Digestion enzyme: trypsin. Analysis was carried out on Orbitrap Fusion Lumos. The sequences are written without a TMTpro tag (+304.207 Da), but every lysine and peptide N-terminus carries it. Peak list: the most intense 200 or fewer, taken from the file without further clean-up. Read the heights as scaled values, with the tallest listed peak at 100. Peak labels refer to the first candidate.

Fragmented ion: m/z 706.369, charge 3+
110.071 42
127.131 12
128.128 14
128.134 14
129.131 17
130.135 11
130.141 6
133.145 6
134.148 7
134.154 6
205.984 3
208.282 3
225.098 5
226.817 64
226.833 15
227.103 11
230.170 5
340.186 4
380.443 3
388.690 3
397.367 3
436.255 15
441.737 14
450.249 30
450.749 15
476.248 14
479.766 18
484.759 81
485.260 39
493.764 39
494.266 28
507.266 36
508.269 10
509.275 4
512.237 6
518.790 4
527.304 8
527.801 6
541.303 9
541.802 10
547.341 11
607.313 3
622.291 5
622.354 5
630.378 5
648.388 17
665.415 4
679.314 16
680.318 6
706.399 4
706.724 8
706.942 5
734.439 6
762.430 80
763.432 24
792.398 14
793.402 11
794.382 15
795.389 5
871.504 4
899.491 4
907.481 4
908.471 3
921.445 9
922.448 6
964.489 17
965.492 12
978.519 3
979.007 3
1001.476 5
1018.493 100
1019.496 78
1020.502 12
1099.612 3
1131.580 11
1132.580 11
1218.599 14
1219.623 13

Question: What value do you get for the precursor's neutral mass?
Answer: Neutral mass: 2116.085 Da; formula: (m/z − 1.00728) × 3.

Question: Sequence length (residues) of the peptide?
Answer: Residue count: 17.

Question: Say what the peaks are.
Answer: 110.07 (H immonium), 127.13 (reporter ion), 128.13 (reporter ion), 128.13 (reporter ion), 129.13 (reporter ion), 130.14 (reporter ion), 130.14 (reporter ion), 133.15 (reporter ion), 134.15 (reporter ion), 134.15 (reporter ion), 225.10 (int HS), 227.10 (int PE), 340.19 (int LPE), 441.74 (b5-17^2+), 450.25 (b5^2+), 450.75 (b5^2+ 13C), 484.76 (b6-18^2+), 485.26 (b6-18^2+ 13C), 493.76 (b6^2+), 494.27 (b6^2+ 13C), 507.27 (y5), 508.27 (y5 13C), 509.28 (y5 13C2), 512.24 (int PEIGD), 541.30 (b7-18^2+), 541.80 (b7-18^2+ 13C), 547.34 (b2), 622.29 (y6), 630.38 (b3-18), 648.39 (b3), 679.31 (y7), 680.32 (y7 13C), 734.44 (a4), 762.43 (b4), 763.43 (b4 13C), 792.40 (y8), 793.40 (y8 13C), 899.49 (b5), 921.45 (y9), 922.45 (y9 13C), 1001.48 (y10-17), 1018.49 (y10), 1019.50 (y10 13C), 1020.50 (y10 13C2), 1099.61 (b7), 1131.58 (y11), 1132.58 (y11 13C), 1218.60 (y12)

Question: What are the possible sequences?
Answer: ELTNHSLPEIGDAFGGR - firm

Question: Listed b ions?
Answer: b2, b3, b4, b5, b6 and b7.

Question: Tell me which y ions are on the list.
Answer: y5, y6, y7, y8, y9, y10, y11 and y12.

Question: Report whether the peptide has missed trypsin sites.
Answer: None.

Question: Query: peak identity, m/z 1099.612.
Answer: m/z 1099.612 is identified as b7, representing the first 7 residues (ELTNHSL), charge 1+.